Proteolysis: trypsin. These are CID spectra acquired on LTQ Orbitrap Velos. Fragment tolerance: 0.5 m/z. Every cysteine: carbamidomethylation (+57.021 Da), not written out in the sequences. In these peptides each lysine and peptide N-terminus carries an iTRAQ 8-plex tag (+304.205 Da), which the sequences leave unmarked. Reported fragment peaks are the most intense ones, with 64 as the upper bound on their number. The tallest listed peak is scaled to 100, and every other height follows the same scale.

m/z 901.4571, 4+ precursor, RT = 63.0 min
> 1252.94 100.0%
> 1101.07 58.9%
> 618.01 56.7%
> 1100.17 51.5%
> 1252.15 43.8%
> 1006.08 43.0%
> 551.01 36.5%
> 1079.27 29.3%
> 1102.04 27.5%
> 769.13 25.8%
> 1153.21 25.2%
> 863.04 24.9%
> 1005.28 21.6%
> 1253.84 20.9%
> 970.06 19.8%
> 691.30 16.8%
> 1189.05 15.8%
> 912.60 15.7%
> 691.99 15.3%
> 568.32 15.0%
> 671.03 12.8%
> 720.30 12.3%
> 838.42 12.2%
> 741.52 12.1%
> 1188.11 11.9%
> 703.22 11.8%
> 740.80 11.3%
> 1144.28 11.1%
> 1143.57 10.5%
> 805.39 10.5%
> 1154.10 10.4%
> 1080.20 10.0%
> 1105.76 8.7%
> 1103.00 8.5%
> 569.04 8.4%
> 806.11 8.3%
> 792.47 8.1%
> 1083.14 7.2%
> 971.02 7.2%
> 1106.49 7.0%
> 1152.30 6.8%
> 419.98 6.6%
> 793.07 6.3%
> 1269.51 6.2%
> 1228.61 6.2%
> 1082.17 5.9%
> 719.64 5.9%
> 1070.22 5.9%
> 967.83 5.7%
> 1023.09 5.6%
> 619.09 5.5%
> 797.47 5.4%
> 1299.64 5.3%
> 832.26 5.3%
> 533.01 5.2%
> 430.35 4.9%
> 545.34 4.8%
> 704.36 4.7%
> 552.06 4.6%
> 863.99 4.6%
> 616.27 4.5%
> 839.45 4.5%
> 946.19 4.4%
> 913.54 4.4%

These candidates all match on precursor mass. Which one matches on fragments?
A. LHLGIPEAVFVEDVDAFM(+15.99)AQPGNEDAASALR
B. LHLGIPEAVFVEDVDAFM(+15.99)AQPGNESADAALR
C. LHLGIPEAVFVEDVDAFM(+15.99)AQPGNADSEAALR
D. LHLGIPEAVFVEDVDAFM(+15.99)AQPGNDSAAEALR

The answer is B.

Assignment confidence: 99%
Matched peaks: 618.01 is b9++ | 1252.15 is b20++ | 551.01 is y11++ | 1079.27 is b17++ | 863.04 is b13++ | 970.06 is b15++ | 691.30 is b10++ | 912.60 is b14++ | 568.32 is b8++ | 838.42 is b5 | 1188.11 is b19++ | 703.22 is y7 | 740.80 is b11++ | 1143.57 is b18-H2O++ | 805.39 is b12++ | 419.98 is b5++ | 1228.61 is y12 | 1070.22 is b17-H2O++ | 797.47 is y15++ | 1299.64 is y13 | 832.26 is y8 | 533.01 is b7++ | 430.35 is y4 | 545.34 is y5 | 704.36 is y7 M+1 | 616.27 is y6 | 839.45 is b5 M+1